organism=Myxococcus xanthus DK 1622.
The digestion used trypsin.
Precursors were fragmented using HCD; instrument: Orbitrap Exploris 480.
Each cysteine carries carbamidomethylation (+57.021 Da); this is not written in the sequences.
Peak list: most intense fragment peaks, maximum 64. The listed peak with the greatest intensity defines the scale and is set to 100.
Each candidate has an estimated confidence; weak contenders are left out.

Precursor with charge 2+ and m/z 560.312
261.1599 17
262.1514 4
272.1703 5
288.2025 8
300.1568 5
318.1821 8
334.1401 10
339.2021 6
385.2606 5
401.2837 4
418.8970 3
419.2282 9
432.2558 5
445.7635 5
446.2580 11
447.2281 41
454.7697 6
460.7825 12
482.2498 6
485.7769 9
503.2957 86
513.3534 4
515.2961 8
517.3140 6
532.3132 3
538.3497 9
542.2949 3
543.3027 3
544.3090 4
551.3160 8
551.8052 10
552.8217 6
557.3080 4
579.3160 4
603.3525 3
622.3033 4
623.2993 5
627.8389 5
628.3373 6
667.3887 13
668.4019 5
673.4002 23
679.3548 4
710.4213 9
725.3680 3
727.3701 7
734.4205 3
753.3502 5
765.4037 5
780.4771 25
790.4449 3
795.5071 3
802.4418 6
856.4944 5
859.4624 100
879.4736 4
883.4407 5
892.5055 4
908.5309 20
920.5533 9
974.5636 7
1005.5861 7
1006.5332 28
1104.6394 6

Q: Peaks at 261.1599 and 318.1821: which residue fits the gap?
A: The gap equals 57.0222 and corresponds to glycine (G), which has a residue mass of 57.0215.

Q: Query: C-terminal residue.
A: Arginine, R.

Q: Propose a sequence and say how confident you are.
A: {"IFGEILGQSR": "very high"}

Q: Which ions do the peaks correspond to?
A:
  859.4624 y8
  447.2281 b4
  1006.5332 y9
  261.1599 b2
  334.1401 internal FGE
  419.2282 a4
  318.1821 b3
  802.4418 y7
  300.1568 internal GEI
  262.1514 y2
  542.2949 b5-H2O

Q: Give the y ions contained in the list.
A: y2, y7, y8 and y9.

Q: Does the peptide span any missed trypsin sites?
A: Zero.

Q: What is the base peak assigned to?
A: What appears at m/z 859.4624 is y8, namely the last 8 residues (GEILGQSR), charge 1+.

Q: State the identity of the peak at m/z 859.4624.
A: mz=859.4624; ion=y8; description=the last 8 residues (GEILGQSR), charge 1+